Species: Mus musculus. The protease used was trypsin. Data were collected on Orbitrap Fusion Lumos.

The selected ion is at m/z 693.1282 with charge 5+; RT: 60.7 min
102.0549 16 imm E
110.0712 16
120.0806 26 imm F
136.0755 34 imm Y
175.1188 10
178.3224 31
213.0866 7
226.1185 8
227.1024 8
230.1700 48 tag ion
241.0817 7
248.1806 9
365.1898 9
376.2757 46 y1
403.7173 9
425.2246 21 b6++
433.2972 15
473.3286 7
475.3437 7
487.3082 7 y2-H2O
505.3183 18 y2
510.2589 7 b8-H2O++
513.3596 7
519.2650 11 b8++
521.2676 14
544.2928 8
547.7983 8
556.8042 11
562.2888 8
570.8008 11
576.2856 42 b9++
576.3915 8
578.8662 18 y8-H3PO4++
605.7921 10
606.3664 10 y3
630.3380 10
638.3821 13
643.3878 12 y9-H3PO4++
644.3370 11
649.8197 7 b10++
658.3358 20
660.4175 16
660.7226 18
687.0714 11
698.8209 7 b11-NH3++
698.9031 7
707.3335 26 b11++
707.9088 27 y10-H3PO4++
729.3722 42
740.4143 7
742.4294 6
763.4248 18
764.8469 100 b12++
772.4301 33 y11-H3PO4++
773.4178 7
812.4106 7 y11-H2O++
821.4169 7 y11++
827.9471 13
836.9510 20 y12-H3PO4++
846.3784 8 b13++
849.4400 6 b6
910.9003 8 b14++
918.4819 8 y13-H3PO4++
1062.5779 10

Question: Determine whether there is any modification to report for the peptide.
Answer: Modified: yes (a TMT 6/10/11-plex tag on the N-terminus, phosphorylation on S21 and a TMT 6/10/11-plex tag on K25).

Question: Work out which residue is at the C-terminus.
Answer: Lysine, written K.

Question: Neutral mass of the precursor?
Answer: The m/z less the proton mass (1.00728), all multiplied by 5, is 3460.605 Da.

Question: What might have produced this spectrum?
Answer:
1) (tmt)-FRGSGDTSNFDDYEEEEIRVS(ph)ITEK(tmt) | probable
2) (tmt)-FRGSGDTSNFDDYEEEEIRVSIT(ph)EK(tmt) | unlikely
Too few site-determining ions to place the modification firmly.

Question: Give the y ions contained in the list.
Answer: y1, y2, y3 and y11.